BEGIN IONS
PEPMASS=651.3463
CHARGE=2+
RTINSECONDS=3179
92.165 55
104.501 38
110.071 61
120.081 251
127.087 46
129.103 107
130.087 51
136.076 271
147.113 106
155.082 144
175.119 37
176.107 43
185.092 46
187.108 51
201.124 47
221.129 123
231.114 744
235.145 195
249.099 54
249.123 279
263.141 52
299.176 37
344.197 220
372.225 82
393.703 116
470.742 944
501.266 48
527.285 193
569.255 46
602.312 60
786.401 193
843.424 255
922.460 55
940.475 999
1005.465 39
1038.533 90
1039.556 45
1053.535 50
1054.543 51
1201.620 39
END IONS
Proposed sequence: FTLPGPSTEGPAK (0.99)
Elemental formula: C59H92N14O19
Monoisotopic mass: 1300.6663 Da
Share of listed intensity explained: 81%
Cleavages seen: 8 of 12
Taxon: Mus musculus
Measured neutral mass: 1300.678 Da
Peak annotations:
ion	m/z
y10	940.475
y10++	470.742
b2-H2O	231.114
b2	249.123
y9	843.424
F immonium	120.081
b3-H2O	344.197
y11++	527.285
y8	786.401
internal-PG	155.082
a2	221.129
y8++	393.703
y1-H2O	129.103
y1	147.113
y4	372.225
y6	602.312
y10-H2O	922.460
y1-NH3	130.087
y5	501.266
y2-NH3	201.124
internal-PS	185.092
internal-PG-CO	127.087
internal-PGPSTE	569.255

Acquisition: Sample source (organism): Mus musculus. Sample details: material: brain tryptic digest; dose: 100 ng peptide injected. Digested with trypsin. Fragmentation by HCD; spectra measured on Q Exactive.